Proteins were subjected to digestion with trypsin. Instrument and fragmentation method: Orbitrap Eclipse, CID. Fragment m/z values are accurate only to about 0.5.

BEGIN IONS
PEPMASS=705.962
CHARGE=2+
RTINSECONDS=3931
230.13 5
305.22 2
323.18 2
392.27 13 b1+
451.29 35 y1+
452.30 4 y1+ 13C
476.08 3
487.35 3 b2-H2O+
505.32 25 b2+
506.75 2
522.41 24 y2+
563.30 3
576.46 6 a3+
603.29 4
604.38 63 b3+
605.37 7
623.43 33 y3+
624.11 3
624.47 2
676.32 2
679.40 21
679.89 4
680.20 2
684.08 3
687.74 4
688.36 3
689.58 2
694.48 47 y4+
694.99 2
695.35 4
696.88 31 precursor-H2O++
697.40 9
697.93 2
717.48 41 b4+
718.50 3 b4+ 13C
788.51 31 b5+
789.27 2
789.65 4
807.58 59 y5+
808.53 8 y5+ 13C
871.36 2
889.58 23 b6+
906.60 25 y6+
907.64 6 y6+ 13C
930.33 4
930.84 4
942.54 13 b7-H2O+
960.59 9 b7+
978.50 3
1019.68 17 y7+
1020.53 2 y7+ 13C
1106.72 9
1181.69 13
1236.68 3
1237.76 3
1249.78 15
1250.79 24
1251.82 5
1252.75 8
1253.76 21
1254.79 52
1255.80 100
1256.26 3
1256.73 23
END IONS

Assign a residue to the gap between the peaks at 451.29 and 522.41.
The peaks are 71.12 apart, matching alanine (A) with residue mass 71.04.

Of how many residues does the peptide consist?
It contains 8 residues.

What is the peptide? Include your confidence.
1. [+304.2071]-SLVIATAK[+304.2071]	99%